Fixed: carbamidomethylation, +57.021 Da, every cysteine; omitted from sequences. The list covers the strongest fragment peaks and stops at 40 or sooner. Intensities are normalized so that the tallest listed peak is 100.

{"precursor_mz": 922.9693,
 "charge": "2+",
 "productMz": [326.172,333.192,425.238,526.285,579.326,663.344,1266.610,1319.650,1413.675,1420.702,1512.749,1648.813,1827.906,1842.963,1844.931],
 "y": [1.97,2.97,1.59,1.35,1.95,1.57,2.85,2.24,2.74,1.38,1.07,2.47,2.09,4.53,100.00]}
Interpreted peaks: 1844.93 precursor, 333.19 y(2), 1266.61 b(11), 1413.68 b(12), 1648.81 y(13), 1319.65 y(10), 326.17 b(3), 579.33 y(4), 425.24 b(4), 663.34 b(6), 1420.70 y(11), 526.29 b(5), 1512.75 b(13)
Candidates:
1) PVEVTHNFQVDFVWK [99%]
Precursor error: -0.9 ppm
Intensity explained: 95%
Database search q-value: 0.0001
From protein: Regulator of nonsense transcripts 1 (Upf1, Q9EPU0)
Residues: 408-422

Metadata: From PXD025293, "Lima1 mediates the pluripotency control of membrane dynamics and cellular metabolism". Source organism: Mus musculus. Sample conditions: treatment: proximity-dependent biotinylation of Lima1 interactors; extract: anti-biotin antibody enrichment of biotinylated peptides. The peptides result from digestion with trypsin. Instrument = timsTOF Pro. Fragment peaks have been charge-reduced to 1+ wherever their charge could be determined.